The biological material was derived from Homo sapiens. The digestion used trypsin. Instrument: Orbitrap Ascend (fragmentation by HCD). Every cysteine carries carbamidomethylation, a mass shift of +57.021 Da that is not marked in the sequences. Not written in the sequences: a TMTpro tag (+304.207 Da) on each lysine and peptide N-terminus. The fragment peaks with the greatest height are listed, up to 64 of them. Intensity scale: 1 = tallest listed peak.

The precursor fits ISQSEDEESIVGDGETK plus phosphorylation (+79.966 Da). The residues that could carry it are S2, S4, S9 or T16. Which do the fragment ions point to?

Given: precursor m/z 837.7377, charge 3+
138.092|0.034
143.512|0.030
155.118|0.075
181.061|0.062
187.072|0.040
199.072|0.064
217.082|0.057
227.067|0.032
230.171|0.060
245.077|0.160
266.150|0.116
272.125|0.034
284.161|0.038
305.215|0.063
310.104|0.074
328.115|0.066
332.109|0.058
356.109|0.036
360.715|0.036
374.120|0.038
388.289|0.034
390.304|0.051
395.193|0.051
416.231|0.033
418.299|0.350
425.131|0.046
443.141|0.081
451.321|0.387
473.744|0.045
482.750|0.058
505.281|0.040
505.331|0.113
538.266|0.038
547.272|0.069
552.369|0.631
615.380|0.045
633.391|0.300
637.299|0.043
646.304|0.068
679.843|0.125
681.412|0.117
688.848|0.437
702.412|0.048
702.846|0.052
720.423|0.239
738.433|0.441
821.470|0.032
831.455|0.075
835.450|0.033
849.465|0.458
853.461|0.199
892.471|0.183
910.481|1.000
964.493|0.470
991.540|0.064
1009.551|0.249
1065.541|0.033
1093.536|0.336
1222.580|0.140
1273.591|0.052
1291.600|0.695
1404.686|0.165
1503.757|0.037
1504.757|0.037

The ion evidence from b5 at 849.465, b6 at 964.493 and b7 at 1093.536 matches a modified S9 and not a modification on S4. The assignment to S9 agrees with b5 at 849.465, b6 at 964.493 and b7 at 1093.536, while the assignment to S2 does not. Take y2 at 552.369, y4 at 738.433 and y6 at 910.481: this evidence fits S9 and not T16. It is on S9, making the peptide ISQSEDEES[+79.9663]IVGDGETK.

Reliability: secure, 99%
Fragment assignments: 910.481 y6 | 1291.600 b9-H3PO4 | 552.369 y2 | 964.493 b6 | 849.465 b5 | 738.433 y4 | 451.321 y1 | 418.299 b1 | 1093.536 b7 | 633.391 b3 | 1009.551 y7 | 720.423 b4 | 853.461 y5 | 892.471 y6-H2O | 1404.686 b10-H3PO4 | 245.077 internal ED | 1222.580 b8 | 681.412 y3 | 505.331 b2 | 831.455 b5-H2O | 199.072 internal SE-H2O | 991.540 y7-H2O | 305.215 whole tag | 332.109 internal SED | 217.082 internal SE | 390.304 a1 | 702.412 b4-H2O | 615.380 b3-H2O | 187.072 internal GE | 505.281 y7²⁺ | 374.120 internal EDE | 1504.757 b11-H3PO4 M+1 | 1503.757 b11-H3PO4 | 356.109 internal EDE-H2O | 360.715 y4-H2O²⁺ | 272.125 internal VGD | 1065.541 a7 | 835.450 y5-H2O | 821.470 a5 | 227.067 internal ED-H2O